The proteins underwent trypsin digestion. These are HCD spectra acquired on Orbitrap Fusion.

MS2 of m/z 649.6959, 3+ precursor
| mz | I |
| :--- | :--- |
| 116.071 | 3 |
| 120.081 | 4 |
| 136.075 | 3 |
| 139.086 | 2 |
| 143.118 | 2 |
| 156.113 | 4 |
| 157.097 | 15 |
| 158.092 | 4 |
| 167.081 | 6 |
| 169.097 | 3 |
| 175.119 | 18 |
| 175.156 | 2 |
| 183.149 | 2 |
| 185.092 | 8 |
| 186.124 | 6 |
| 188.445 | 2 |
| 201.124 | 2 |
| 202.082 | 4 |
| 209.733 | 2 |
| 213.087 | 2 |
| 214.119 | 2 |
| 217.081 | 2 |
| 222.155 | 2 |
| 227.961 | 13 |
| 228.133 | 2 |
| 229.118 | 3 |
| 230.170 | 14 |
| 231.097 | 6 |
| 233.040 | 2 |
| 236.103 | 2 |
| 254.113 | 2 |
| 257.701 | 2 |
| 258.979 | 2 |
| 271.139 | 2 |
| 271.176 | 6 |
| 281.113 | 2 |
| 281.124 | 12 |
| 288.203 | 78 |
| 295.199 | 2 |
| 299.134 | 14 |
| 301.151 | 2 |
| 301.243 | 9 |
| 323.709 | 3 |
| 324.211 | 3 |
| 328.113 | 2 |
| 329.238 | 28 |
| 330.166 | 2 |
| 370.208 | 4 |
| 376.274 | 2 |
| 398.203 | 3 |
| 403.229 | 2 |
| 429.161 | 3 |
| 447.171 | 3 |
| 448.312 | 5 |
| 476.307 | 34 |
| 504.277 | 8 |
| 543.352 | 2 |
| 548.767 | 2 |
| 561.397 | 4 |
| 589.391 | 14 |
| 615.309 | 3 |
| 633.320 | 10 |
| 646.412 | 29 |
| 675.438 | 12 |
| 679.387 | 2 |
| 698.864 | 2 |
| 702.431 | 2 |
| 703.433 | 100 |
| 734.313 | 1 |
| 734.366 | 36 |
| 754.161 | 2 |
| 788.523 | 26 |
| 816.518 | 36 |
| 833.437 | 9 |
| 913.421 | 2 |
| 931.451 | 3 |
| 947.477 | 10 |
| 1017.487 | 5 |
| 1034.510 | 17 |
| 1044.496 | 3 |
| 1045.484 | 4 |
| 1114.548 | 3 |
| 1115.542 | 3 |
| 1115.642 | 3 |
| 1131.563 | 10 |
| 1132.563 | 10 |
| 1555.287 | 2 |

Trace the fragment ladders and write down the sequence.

A neutral mass of 1946.066 Da follows from the precursor at m/z 649.6959 with charge 3+.

Start at 19.018 (water plus a proton) and follow the y series from the C-terminus:
y1 175.119: +156.101 = R
y2 288.203: +113.084 = L/I
y3 403.229: +115.026 = D
y4 504.277: +101.048 = T
y5 633.320: +129.043 = E
y6 734.366: +101.046 = T
y7 833.437: +99.071 = V
y8 947.477: +114.040 = N
y9 1034.510: +87.033 = S
y10 1131.563: +97.053 = P
Delta mass, final y ion to intact peptide (MH+): 815.51 = a gap (residues unknown)

The b series is read from the N-terminus and starts from a proton (1.007):
b1 329.238: +328.231 = V with the terminal +229.16
b2 476.307: +147.069 = F
b3 589.391: +113.084 = L/I
b4 646.412: +57.021 = G
b5 703.433: +57.021 = G
b6 816.518: +113.085 = L/I

Matched to (tmt)-VFLGGLPSNVTETDLR, 1946.068 Da calc. The masses do not tell L from I, so that choice is not read from the ladders.

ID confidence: near certain, 99%
Fragment assignments: imm. F = 120.081, internal PS-CO = 157.097, y1-NH3 = 158.092, internal PS-H2O = 167.081, y1 = 175.119, internal PS = 185.092, internal NV-CO = 186.124, internal VT = 201.124, internal SN = 202.082, internal TE-H2O = 213.087, internal NV = 214.119, internal TD = 217.081, internal LGG = 228.133, internal DL = 229.118, whole tag = 230.170, internal TE = 231.097, y2-NH3 = 271.176, internal PSN-H2O = 281.124, y2 = 288.203, internal PSN = 299.134, internal SNV = 301.151, a1 = 301.243, b1 = 329.238, internal VTE = 330.166, internal PSNV = 398.203, y3 = 403.229, internal TETD = 447.171, a2 = 448.312, b2 = 476.307, y4 = 504.277, a3 = 561.397, b3 = 589.391, y5-H2O = 615.309, y5 = 633.320, b4 = 646.412, a5 = 675.438, b5 = 703.433, y6 = 734.366, a6 = 788.523, b6 = 816.518, y7 = 833.437, y8 = 947.477, y9-NH3 = 1017.487, y9 = 1034.510, y10 = 1131.563, y10 isotope = 1132.563